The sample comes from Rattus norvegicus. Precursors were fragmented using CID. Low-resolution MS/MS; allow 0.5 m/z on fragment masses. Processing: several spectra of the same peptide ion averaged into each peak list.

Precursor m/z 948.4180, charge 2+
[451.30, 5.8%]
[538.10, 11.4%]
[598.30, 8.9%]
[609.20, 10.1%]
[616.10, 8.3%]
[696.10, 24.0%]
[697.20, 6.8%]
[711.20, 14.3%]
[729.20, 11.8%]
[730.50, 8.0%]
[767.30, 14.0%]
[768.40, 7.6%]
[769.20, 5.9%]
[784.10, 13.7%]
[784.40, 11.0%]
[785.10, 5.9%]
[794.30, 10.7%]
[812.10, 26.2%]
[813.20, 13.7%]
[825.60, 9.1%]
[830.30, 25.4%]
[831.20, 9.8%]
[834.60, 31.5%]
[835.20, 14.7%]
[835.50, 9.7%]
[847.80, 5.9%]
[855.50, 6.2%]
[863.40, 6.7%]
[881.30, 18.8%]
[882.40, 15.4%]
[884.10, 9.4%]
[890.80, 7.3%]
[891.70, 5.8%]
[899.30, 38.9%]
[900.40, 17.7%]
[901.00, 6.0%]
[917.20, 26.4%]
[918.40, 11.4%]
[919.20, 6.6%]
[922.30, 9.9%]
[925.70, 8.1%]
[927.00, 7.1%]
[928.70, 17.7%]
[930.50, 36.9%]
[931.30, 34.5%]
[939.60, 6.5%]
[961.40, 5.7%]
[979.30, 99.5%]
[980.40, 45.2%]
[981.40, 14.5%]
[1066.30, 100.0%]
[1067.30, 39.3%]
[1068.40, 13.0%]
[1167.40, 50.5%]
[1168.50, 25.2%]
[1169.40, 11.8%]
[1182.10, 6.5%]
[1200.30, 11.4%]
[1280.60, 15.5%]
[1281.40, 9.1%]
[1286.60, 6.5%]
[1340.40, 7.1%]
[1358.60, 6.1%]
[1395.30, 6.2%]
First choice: DLTGGGDLTSPDASASSC[Carbamidomethyl]GK
Confidence in the match: high
Modified residues: carbamidomethylation on C18
Formula: C74H122N22O34S
Bond coverage: 12 of 19
Protein: Neurabin-1 (Ppp1r9a, O35867)
Residues: 363-382
Organism: Rattus norvegicus
Explained peaks: y4 451.30 | y5 538.10 | b7-H2O 598.30 | y6 609.20 | b7 616.10 | y7 696.10 | y7 iso1 697.20 | b8-H2O 711.20 | b8 729.20 | y8 767.30 | y8 iso1 768.40 | y17 2+ 784.10 | b9-H2O 812.10 | b9-H2O iso1 813.20 | b9 830.30 | b9 iso1 831.20 | y18 2+ 834.60 | y19 2+ 890.80 | b10-H2O 899.30 | b10-H2O iso1 900.40 | b10 917.20 | y10-H2O 961.40 | y10 979.30 | y10 iso1 980.40 | y11 1066.30 | y11 iso1 1067.30 | y12 1167.40 | y12 iso1 1168.50 | b13 1200.30 | y13 1280.60 | y13 iso1 1281.40 | b15-H2O 1340.40 | b15 1358.60